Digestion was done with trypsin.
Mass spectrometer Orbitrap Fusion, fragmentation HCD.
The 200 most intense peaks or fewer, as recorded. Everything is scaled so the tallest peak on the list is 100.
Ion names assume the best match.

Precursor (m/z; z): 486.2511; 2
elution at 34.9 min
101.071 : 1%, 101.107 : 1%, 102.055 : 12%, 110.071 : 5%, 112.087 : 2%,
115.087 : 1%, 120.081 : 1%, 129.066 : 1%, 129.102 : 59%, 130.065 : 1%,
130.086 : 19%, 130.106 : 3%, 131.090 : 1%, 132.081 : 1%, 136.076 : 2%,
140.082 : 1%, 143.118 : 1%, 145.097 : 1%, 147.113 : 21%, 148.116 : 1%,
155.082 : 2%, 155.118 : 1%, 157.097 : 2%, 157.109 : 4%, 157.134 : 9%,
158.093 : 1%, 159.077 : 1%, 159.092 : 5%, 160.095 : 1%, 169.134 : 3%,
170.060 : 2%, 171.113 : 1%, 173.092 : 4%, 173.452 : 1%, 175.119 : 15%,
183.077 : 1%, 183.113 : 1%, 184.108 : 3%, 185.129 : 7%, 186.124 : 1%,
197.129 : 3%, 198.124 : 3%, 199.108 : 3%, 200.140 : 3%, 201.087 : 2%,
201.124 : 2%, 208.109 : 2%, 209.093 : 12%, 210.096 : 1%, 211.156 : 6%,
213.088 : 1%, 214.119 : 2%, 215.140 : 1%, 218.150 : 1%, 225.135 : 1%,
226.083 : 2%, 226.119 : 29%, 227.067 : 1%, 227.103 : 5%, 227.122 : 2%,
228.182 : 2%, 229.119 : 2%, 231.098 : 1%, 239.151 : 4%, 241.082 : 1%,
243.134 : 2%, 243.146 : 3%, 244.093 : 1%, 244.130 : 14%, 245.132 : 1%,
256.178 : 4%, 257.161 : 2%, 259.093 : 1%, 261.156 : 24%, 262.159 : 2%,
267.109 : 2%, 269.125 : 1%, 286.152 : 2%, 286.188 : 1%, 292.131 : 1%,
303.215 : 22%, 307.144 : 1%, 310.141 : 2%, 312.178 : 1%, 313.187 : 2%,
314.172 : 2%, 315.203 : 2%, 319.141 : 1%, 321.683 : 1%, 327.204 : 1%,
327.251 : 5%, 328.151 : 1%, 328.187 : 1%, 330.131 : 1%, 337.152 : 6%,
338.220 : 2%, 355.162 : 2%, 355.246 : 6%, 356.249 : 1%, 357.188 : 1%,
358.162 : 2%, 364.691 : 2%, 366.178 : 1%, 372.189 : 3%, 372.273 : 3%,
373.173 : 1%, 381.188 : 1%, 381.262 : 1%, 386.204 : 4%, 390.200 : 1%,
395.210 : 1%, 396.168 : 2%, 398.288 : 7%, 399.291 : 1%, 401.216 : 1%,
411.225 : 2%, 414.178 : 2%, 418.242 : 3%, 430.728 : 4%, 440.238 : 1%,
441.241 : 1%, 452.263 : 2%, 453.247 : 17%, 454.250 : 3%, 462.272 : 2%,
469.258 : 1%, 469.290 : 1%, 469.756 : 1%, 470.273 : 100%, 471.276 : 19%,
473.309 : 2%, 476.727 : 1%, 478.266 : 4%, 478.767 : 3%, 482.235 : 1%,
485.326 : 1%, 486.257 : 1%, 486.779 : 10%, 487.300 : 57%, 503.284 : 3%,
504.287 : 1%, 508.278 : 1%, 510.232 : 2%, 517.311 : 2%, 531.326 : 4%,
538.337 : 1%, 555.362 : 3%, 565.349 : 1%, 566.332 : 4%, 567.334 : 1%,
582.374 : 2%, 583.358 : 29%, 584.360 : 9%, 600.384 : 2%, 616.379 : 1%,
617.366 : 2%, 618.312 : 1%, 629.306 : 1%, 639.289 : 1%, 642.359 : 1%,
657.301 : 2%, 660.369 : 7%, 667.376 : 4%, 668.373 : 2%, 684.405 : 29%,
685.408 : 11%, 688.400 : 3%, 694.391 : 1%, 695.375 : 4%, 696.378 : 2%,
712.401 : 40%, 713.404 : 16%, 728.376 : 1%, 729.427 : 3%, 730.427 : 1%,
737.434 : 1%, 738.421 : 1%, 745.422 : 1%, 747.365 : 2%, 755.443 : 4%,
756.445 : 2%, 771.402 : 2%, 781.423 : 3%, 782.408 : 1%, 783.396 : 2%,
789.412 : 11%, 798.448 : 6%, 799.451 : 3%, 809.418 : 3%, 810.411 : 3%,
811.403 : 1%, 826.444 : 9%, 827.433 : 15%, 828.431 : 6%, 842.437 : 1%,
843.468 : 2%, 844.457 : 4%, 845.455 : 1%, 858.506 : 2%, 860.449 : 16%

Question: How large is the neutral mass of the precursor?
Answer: With 1.00728 as the proton mass, (m/z − 1.00728) × 2 = 970.488 Da.

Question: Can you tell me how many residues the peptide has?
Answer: 9 residues long.

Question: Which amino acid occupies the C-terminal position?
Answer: K = lysine.

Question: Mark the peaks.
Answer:
m/z 129.102: y1-H2O
m/z 226.119: b3-H2O
m/z 147.113: y1
m/z 130.086: y1-NH3
m/z 244.130: b3
m/z 102.055: immonium E
m/z 110.071: immonium H
m/z 810.411: y7-NH3
m/z 130.106: y1-H2O isotope
m/z 200.140: y2-H2O
m/z 315.203: y3
m/z 364.691: y6++
m/z 201.124: y2-NH3
m/z 227.122: b3-H2O isotope
m/z 510.232: b5
m/z 657.301: b6
m/z 462.272: y4
m/z 245.132: b3 isotope
m/z 101.107: immonium K
m/z 148.116: y1 isotope
m/z 218.150: y2
m/z 131.090: y1-NH3 isotope
m/z 120.081: immonium F
m/z 381.188: b4
m/z 728.376: y6
m/z 629.306: a6
m/z 639.289: b6-H2O
m/z 482.235: a5

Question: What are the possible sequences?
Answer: GSVHEFPAK [highly likely]

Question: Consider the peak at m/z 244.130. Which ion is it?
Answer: That's b3 at m/z 244.130, in other words the first 3 residues (GSV), charge 1+.

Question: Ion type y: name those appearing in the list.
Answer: y1, y2, y3, y4 and y6.

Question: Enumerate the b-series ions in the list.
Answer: b3, b4, b5 and b6.